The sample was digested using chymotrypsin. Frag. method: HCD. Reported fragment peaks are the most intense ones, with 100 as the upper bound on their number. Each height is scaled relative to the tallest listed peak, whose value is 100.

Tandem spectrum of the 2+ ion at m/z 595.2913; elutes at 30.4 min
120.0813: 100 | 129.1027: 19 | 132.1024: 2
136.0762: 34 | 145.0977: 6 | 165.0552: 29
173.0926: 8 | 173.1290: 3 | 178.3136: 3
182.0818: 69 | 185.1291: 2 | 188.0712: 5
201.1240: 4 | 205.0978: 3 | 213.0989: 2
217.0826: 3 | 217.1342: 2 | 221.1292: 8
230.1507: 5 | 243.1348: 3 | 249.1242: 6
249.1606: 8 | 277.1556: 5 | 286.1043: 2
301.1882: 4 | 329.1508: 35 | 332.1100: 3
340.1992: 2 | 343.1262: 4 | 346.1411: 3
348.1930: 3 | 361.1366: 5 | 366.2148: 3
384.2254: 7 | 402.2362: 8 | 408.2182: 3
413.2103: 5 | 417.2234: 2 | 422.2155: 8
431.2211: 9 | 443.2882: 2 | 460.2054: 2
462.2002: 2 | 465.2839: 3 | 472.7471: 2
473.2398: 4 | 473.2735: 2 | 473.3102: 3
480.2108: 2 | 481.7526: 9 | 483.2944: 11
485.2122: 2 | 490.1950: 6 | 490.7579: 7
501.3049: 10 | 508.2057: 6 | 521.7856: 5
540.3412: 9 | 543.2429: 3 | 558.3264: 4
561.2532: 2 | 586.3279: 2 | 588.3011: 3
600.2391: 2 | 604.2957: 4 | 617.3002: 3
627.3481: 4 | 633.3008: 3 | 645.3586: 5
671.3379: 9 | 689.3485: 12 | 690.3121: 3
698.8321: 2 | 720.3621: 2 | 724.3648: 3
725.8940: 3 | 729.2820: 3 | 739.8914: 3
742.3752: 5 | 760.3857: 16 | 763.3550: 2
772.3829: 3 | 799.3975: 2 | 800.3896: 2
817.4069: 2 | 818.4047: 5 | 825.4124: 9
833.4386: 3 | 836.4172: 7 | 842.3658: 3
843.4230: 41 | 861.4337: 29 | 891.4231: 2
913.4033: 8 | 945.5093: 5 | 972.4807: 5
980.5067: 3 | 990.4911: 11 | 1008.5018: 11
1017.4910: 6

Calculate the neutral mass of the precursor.
The value is 1188.568 Da, the product of (m/z − 1.00728) and 2.

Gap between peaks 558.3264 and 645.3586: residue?
It works out to 87.0322, which fits serine (S) (residue mass 87.0320).

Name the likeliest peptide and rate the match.
ATKTVGSDTFY, 99%

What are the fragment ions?
182.0818  y1+
329.1508  y2+
1017.4910  y9+
173.0926  b2+
301.1882  b3+
402.2362  b4+
501.3049  b5+
558.3264  b6+
645.3586  b7+
760.3857  b8+
861.4337  b9+
431.2211  b9++
1008.5018  b10+
384.2254  b4-H2O+
483.2944  b5-H2O+
627.3481  b7-H2O+
742.3752  b8-H2O+
843.4230  b9-H2O+
422.2155  b9-H2O++
990.4911  b10-H2O+
145.0977  a2+
473.3102  a5+
833.4386  a9+
980.5067  a10+
173.1290  internal-TV-CO
201.1240  internal-TV
217.0826  internal-DT
221.1292  internal-TF-CO
230.1507  internal-TK
249.1242  internal-TF
361.1366  internal-GSDT
120.0813  imm(F)
136.0762  imm(Y)

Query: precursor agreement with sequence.
Since the calculated m/z is 595.2904, the error works out to +1.5 ppm.